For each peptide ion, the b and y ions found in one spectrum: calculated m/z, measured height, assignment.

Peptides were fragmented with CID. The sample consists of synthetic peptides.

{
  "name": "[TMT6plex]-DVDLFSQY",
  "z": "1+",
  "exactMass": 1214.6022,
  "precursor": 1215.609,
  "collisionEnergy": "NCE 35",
  "peaks": [[345.197,50,"b1"],[444.266,100,"b2"],[559.292,999,"b3"],[672.377,559,"b4"],[819.445,929,"b5"],[871.420,10,"y7"],[906.477,420,"b6"],[1034.536,769,"b7"]]
}

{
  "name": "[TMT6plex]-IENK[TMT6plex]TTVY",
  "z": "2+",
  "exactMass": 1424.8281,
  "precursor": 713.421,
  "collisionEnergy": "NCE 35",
  "peaks": [[343.254,150,"b1"],[472.297,280,"b2"],[522.826,120,"b5^2"],[542.298,20,"y7^2"],[573.350,280,"b6^2"],[586.340,70,"b3"],[622.884,999,"b7^2"],[840.503,340,"y5"],[943.598,10,"b4"],[954.546,200,"y6"],[1083.588,200,"y7"]]
}

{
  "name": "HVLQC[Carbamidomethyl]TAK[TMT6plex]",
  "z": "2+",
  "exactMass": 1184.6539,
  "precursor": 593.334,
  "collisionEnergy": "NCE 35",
  "peaks": [[237.135,390,"b2"],[350.219,70,"b3"],[354.699,20,"y4^2"],[370.181,30,"b6^2"],[376.276,320,"y1"],[405.700,10,"b7^2"],[418.729,40,"y5^2"],[447.313,160,"y2"],[475.271,150,"y6^2"],[478.277,230,"b4"],[524.805,210,"y7^2"],[548.361,480,"y3"],[638.308,100,"b5"],[708.391,340,"y4"],[739.356,60,"b6"],[810.393,90,"b7"],[836.450,370,"y5"],[949.534,999,"y6"],[1048.602,40,"y7"]]
}

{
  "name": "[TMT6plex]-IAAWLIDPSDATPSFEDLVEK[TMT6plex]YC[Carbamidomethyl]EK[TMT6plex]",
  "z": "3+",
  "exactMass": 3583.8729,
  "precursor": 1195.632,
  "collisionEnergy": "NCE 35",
  "peaks": [[343.254,10,"b1"],[376.276,20,"y1"],[414.291,20,"b2"],[485.328,80,"b3"],[505.318,10,"y2"],[593.339,30,"y5^2"],[657.860,10,"y6^2"],[671.408,120,"b4"],[707.394,10,"y7^2"],[763.936,110,"y8^2"],[784.492,140,"b5"],[821.450,30,"y9^2"],[828.412,50,"y4"],[885.971,10,"y10^2"],[897.576,100,"b6"],[959.505,20,"y11^2"],[1003.021,10,"y12^2"],[1012.603,420,"b7"],[1051.548,140,"y13^2"],[1102.072,30,"y14^2"],[1109.656,20,"b8"],[1137.590,270,"y15^2"],[1185.670,20,"y5"],[1238.620,30,"y17^2"],[1287.146,999,"y18^2"],[1311.715,70,"b10"],[1314.713,40,"y6"],[1344.659,200,"y19^2"],[1379.241,50,"b21^2"],[1401.201,140,"y20^2"],[1413.781,20,"y7"],[1457.743,70,"y21^2"],[1460.773,20,"b22^2"],[1483.799,50,"b12"],[1526.865,50,"y8"],[1540.788,20,"b23^2"],[1550.783,80,"y22^2"],[1586.302,20,"y23^2"],[1605.309,10,"b24^2"],[1621.820,90,"y24^2"],[1641.892,30,"y9"],[1770.935,20,"y10"]]
}

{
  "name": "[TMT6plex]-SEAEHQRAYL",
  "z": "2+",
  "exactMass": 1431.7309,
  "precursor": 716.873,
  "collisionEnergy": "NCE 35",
  "peaks": [[317.202,63,"b1"],[392.195,38,"b5^2"],[446.245,291,"b2"],[456.225,126,"b6^2"],[517.282,164,"b3"],[522.303,89,"y4"],[534.275,557,"b7^2"],[558.775,38,"y9^2"],[569.794,278,"b8^2"],[646.325,696,"b4"],[650.362,190,"y5"],[651.325,999,"b9^2"],[783.383,177,"b5"],[787.421,557,"y6"],[911.442,89,"b6"],[916.464,63,"y7"],[987.501,392,"y8"],[1116.543,114,"y9"]]
}

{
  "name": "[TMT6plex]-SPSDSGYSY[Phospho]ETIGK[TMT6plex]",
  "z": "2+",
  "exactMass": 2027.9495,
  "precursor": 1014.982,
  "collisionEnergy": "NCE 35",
  "peaks": [[317.202,80,"b1"],[376.276,60,"y1"],[414.255,40,"b2"],[433.297,290,"y2"],[501.287,40,"b3"],[546.381,90,"y3"],[616.314,899,"b4"],[647.429,160,"y4"],[663.813,10,"y9^2"],[703.346,60,"b5"],[760.367,60,"b6"],[776.472,70,"y5"],[856.885,220,"y13^2"],[923.431,150,"b7"],[1019.501,20,"y6"],[1106.533,140,"y7"],[1253.492,20,"b9"],[1269.597,110,"y8"],[1326.618,160,"y9"],[1382.535,130,"b10"],[1413.650,999,"y10"],[1483.583,10,"b11"],[1528.677,50,"y11"],[1596.667,110,"b12"],[1615.709,60,"y12"],[1653.688,50,"b13"],[1712.762,300,"y13"]]
}

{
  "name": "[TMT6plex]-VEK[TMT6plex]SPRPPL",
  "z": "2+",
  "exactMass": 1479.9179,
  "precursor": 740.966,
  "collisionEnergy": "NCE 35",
  "peaks": [[229.155,60,"y2"],[326.207,190,"y3"],[329.239,80,"b1"],[451.789,40,"b4^2"],[458.281,150,"b2"],[482.309,20,"y4"],[500.316,20,"b5^2"],[512.329,350,"y7^2"],[576.851,70,"y8^2"],[578.366,999,"b6^2"],[579.361,250,"y5"],[626.893,40,"b7^2"],[666.393,140,"y6"],[675.419,80,"b8^2"],[815.539,140,"b3"],[902.571,130,"b4"],[999.624,30,"b5"],[1023.651,200,"y7"],[1152.694,190,"y8"],[1155.725,170,"b6"],[1252.778,40,"b7"]]
}

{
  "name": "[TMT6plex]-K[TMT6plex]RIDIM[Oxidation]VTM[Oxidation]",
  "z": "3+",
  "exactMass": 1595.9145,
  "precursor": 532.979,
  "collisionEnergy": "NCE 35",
  "peaks": [[166.053,103,"y1"],[267.101,138,"y2"],[486.324,379,"b4^2"],[505.754,689,"y8^2"],[513.205,34,"y4"],[542.866,34,"b5^2"],[616.383,241,"b6^2"],[626.289,34,"y5"],[665.918,448,"b7^2"],[716.442,999,"b8^2"]]
}

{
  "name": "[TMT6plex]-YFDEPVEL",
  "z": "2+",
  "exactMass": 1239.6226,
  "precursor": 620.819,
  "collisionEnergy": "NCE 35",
  "peaks": [[261.145,196,"y2"],[457.266,431,"y4"],[540.302,59,"b2"],[586.308,59,"y5"],[655.329,39,"b3"],[784.371,999,"b4"],[881.424,39,"b5"],[980.493,960,"b6"],[1109.535,216,"b7"]]
}

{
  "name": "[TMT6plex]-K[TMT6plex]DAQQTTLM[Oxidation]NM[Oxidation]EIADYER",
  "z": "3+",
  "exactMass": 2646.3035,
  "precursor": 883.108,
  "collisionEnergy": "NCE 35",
  "peaks": [[351.731,599,"b2^2"],[451.279,200,"b4^2"],[467.225,999,"y3"],[515.308,400,"b5^2"],[565.832,400,"b6^2"],[582.252,200,"y4"],[616.356,799,"b7^2"],[653.289,799,"y5"],[672.898,799,"b8^2"],[702.455,200,"b2"],[746.416,799,"b9^2"],[766.373,400,"y6"],[803.437,200,"b10^2"],[895.416,400,"y7"],[901.551,200,"b4"],[941.476,200,"b12^2"],[998.018,599,"b13^2"],[1042.451,200,"y8"],[1091.050,999,"b15^2"],[1156.494,400,"y9"],[1237.103,400,"b17^2"],[1303.529,400,"y10"]]
}

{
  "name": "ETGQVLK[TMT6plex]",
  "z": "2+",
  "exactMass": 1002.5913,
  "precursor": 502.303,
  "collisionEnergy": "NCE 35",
  "peaks": [[231.098,20,"b2"],[288.119,20,"b3"],[358.747,30,"y4^2"],[376.276,799,"y1"],[387.258,70,"y5^2"],[416.178,120,"b4"],[437.782,40,"y6^2"],[489.360,999,"y2"],[515.246,130,"b5"],[588.428,300,"y3"],[628.330,120,"b6"],[716.487,30,"y4"],[773.508,50,"y5"]]
}

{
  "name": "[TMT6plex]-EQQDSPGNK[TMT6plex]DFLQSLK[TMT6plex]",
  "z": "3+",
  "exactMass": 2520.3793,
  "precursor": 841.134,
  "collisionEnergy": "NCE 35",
  "peaks": [[359.213,80,"b1"],[376.276,340,"y1"],[409.271,20,"y5^2"],[482.805,60,"y6^2"],[487.271,40,"b2"],[489.360,80,"y2"],[576.392,160,"y3"],[615.330,80,"b3"],[704.450,100,"y4"],[718.948,100,"y8^2"],[721.886,80,"b9^2"],[730.357,999,"b4"],[775.969,160,"y9^2"],[779.399,659,"b10^2"],[804.480,240,"y10^2"],[817.534,320,"y5"],[852.933,200,"b11^2"],[896.522,979,"y12^2"],[909.475,140,"b12^2"],[914.442,20,"b6"],[954.036,100,"y13^2"],[964.603,420,"y6"],[971.463,20,"b7"],[973.505,140,"b13^2"],[1017.021,100,"b14^2"],[1018.065,80,"y14^2"],[1073.563,140,"b15^2"],[1079.630,100,"y7"],[1082.094,80,"y15^2"],[1085.506,40,"b8"],[1550.931,40,"y9"]]
}

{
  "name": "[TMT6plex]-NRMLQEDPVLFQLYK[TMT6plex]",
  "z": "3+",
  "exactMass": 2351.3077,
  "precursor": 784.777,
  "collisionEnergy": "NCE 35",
  "peaks": [[344.213,10,"b1"],[376.276,204,"y1"],[464.279,10,"y5^2"],[500.314,20,"b2"],[501.274,71,"b6^2"],[520.821,31,"y6^2"],[539.339,326,"y2"],[558.787,999,"b7^2"],[570.355,20,"y7^2"],[607.313,71,"b8^2"],[618.881,31,"y8^2"],[631.355,10,"b3"],[652.423,255,"y3"],[656.848,306,"b9^2"],[676.395,20,"y9^2"],[713.390,459,"b10^2"],[740.916,61,"y10^2"],[744.439,51,"b4"],[786.924,31,"b11^2"],[850.953,500,"b12^2"],[872.497,20,"b5"],[907.495,326,"b13^2"],[927.008,31,"y13^2"],[927.550,184,"y5"],[989.027,122,"b14^2"],[1001.540,20,"b6"],[1005.058,51,"y14^2"],[1040.634,71,"y6"],[1116.567,102,"b7"],[1236.755,336,"y8"],[1312.688,41,"b9"],[1425.772,41,"b10"]]
}

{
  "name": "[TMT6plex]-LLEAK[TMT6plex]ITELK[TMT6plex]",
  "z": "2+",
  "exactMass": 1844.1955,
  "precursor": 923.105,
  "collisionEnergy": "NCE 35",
  "peaks": [[343.254,323,"b1"],[376.276,529,"y1"],[416.771,88,"y5^2"],[456.338,279,"b2"],[489.360,735,"y2"],[507.342,73,"b5^2"],[563.884,73,"b6^2"],[585.381,617,"b3"],[595.400,999,"y6^2"],[614.407,103,"b7^2"],[618.402,250,"y3"],[630.918,691,"y7^2"],[656.418,235,"b4"],[678.929,485,"b8^2"],[695.440,191,"y8^2"],[719.450,808,"y4"],[735.471,250,"b9^2"],[751.982,514,"y9^2"],[832.534,705,"y5"],[1013.676,691,"b5"],[1126.760,529,"b6"],[1189.792,309,"y6"],[1227.808,176,"b7"],[1260.829,543,"y7"],[1356.850,735,"b8"],[1389.872,353,"y8"],[1469.934,367,"b9"],[1502.956,323,"y9"]]
}